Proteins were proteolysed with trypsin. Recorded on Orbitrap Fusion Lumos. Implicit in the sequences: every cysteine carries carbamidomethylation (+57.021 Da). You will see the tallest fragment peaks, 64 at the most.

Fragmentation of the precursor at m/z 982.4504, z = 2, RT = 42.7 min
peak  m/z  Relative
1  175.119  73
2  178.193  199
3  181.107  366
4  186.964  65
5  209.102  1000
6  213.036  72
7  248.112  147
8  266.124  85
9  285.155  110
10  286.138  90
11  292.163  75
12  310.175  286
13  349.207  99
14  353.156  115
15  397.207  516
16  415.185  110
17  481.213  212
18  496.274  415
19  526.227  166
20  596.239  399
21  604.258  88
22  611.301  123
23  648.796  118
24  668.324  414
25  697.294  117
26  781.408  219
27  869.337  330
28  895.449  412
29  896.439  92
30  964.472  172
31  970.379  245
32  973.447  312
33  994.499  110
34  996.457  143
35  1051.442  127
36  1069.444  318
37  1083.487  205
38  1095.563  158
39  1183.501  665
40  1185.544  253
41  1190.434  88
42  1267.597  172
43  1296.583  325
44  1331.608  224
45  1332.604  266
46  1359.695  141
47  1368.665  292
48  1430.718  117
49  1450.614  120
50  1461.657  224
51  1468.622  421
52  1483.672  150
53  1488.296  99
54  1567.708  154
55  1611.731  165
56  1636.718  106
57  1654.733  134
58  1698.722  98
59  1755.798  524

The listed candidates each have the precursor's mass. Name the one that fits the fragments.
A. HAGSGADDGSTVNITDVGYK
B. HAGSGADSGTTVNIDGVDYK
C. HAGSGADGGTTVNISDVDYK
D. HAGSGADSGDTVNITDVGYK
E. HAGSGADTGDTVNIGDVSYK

E
Per candidate, the matched b and y ions number 11 for A, 11 for B, 11 for C, 11 for D and 28 for E.

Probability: 99%
Assignments: 310.18 y2 +YK | 397.21 y3 +S | 496.27 y4 +V | 611.30 y5 +D | 668.32 y6 +G | 781.41 y7 +I | 895.45 y8 +N | 1095.56 y10 +TV | 1267.60 y12 +GD | 1368.67 y13 +T | 1483.67 y14 +D | 1611.73 y16 +GA | 1755.80 y18 +GS | 209.10 b2 +HA | 266.12 b3 +G | 353.16 b4 +S | 481.21 b6 +GA | 596.24 b7 +D | 697.29 b8 +T | 869.34 b10 +GD | 970.38 b11 +T | 1069.44 b12 +V | 1183.50 b13 +N | 1296.58 b14 +I | 648.80 b14(2+) | 1468.62 b16 +GD | 1567.71 b17 +V | 1654.73 b18 +S | 292.16 y2-H2O | 248.11 b3-H2O | 1051.44 b12-H2O | 526.23 b12-H2O(2+) | 1450.61 b16-H2O | 1636.72 b18-H2O | 181.11 a2 | 973.45 precursor-H2O(2+) | 285.16 internal NIG | 286.14 internal IGD